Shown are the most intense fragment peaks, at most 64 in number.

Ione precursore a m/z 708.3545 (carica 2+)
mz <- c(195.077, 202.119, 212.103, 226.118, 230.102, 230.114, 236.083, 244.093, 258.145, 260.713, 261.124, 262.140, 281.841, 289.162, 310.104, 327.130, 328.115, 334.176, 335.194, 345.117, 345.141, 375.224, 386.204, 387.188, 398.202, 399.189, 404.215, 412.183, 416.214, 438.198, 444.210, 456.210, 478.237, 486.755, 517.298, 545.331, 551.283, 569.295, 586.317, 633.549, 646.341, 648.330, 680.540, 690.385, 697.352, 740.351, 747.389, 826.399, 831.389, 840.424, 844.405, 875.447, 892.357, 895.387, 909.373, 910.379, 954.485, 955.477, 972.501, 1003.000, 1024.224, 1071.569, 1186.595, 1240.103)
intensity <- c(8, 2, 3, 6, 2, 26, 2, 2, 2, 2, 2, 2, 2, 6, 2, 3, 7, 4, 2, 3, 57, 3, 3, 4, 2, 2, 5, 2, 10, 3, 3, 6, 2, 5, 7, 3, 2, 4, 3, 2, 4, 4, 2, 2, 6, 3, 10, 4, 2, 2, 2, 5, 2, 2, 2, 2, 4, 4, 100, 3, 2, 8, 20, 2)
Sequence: TQDVPQTELQEK
Match probability: 99%
Modified residues: none
Molecular formula: C59H98N16O24
Theoretical neutral mass: 1414.6940 Da
Bond coverage: 8 of 11
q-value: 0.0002
Measured neutral mass: 1414.694 Da
Order not shown by the fragments: T1-Q2, Q10-K12
Annotation: 202.119: a2 | 212.103: b2-H2O | 226.118: internal-PQ | 230.114: b2 | 244.093: internal-QD | 258.145: y2-H2O | 327.130: b3-H2O | 328.115: b3-NH3 | 345.141: b3 | 386.204: y3-H2O | 387.188: y3-NH3 | 404.215: y3 | 416.214: a4 | 444.210: b4 | 456.210: internal-PQTE | 478.237: y8-NH3++ | 486.755: y8++ | 517.298: y4 | 569.295: internal-PQTEL | 646.341: y5 | 697.352: internal-PQTELQ | 747.389: y6 | 875.447: y7 | 954.485: y8-H2O | 955.477: y8-NH3 | 972.501: y8 | 1071.569: y9 | 1186.595: y10

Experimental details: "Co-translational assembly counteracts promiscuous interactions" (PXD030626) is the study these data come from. Species of origin: Saccharomyces cerevisiae. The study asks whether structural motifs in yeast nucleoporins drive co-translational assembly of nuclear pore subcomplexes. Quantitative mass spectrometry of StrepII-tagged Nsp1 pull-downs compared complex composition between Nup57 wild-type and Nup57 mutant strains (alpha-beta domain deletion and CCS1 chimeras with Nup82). Conditions of this sample: material: affinity pull-down eluate. Digested with trypsin. MS/MS acquired on Orbitrap Fusion Lumos. Note that fragments of known charge are reported as if singly charged.